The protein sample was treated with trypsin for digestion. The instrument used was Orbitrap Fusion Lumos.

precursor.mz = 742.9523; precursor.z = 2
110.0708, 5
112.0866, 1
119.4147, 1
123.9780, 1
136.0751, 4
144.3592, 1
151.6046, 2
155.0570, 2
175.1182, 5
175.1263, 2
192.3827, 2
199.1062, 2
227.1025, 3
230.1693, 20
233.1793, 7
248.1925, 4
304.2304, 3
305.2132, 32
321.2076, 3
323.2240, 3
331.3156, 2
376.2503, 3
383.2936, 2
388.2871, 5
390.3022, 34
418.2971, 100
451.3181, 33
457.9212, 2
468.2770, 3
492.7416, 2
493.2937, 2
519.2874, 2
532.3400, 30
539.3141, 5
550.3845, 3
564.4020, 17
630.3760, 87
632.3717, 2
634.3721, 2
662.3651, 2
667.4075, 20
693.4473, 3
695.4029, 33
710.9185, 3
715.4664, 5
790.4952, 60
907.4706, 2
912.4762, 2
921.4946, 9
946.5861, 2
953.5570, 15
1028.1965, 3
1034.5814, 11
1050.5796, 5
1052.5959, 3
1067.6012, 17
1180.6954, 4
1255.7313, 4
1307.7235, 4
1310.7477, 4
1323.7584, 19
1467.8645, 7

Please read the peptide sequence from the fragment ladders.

Precursor record: m/z 742.9523 | charge 2+ | neutral mass 1483.890 Da.

Reading the y ions from the C-terminus, with water plus a proton (19.018) as the start:
y1 451.3181: +432.3003 = K(+304.21)
y2 564.4020: +113.0839 = L/I
y3 693.4473: +129.0453 = E
y4 790.4952: +97.0479 = P
y5 953.5570: +163.0618 = Y
y6 1067.6012: +114.0442 = N
Whole peptide (MH+) minus the last y ion: 417.30 = L/I with the terminal +304.21

b series, reading in from the N-terminus, initial value a proton (1.007):
b1 418.2971: +417.2898 = L/I with the terminal +304.21
b2 532.3400: +114.0429 = N
b3 695.4029: +163.0629 = Y
b5 921.4946: +226.0917 = tentatively E + P, order unknown
b6 1034.5814: +113.0868 = L/I
Mass difference, last b ion to MH+ minus H2O: 432.31 = K(+304.21)

The matched peptide reads [+304.2071]-INYPEIK[+304.2071] and has a calculated mass of 1483.890 Da. The ladders do not distinguish L from I.

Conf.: 99%
Fragment assignments:
136.0751  imm(Y)
199.1062  internal PE-CO
227.1025  internal PE
305.2132  whole tag
390.3022  a(1)
418.2971  b(1)
451.3181  y(1)
468.2770  y(5)-H2O 2+
532.3400  b(2)
564.4020  y(2)
667.4075  a(3)
693.4473  y(3)
695.4029  b(3)
790.4952  y(4)
921.4946  b(5)
953.5570  y(5)
1034.5814  b(6)
1050.5796  y(6)-NH3
1067.6012  y(6)